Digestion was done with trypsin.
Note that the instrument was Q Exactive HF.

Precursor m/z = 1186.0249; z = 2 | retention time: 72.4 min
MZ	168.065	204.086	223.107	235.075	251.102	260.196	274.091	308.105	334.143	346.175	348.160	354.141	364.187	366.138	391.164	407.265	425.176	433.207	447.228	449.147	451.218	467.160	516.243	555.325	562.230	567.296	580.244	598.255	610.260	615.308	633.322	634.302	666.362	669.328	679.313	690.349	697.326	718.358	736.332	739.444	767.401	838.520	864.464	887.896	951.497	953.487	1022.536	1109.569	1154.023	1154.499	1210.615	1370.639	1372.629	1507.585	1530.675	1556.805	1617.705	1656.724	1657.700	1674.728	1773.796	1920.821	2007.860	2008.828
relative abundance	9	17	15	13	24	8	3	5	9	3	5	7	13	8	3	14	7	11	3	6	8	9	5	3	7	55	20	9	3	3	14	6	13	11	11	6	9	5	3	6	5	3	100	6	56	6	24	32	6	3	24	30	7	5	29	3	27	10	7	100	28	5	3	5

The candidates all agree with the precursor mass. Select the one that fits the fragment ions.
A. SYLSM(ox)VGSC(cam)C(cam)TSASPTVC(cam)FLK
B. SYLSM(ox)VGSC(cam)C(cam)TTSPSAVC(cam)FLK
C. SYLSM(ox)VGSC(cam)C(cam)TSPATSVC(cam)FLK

A, peptide SYLSM(ox)VGSC(cam)C(cam)TSASPTVC(cam)FLK.

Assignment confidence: very strong
Annotated peaks:
* 1674.728 = y15
* 864.464 = y7
* 951.497 = y8
* 567.296 = y4
* 1109.569 = y10
* 1370.639 = y12
* 1530.675 = y13
* 1773.796 = y16
* 1617.705 = y14
* 251.102 = b2
* 1210.615 = y11
* 1022.536 = y9
* 580.244 = b5-H2O
* 223.107 = a2
* 633.322 = b6-CH4SO
* 407.265 = y3
* 364.187 = b3
* 235.075 = SM(ox) internal
* 666.362 = y5
* 669.328 = a6
* 433.207 = b4-H2O
* 679.313 = b6-H2O
* 1656.724 = y15-H2O
* 697.326 = b6
* 334.143 = SM(ox)V internal
* 598.255 = b5
* 451.218 = b4
* 260.196 = y2
* 1657.700 = y15-NH3
* 1154.023 = p-CH4SO++
* 690.349 = b7-CH4SO
* 1507.585 = b14
* 348.160 = LSM(ox) internal
* 1920.821 = y17
* 308.105 = C(cam)F internal
* 718.358 = PTVC(cam)FL internal
* 447.228 = LSM(ox)V internal
* 346.175 = b3-H2O
* 736.332 = b7-H2O
* 391.164 = SM(ox)VG internal
* 2007.860 = y18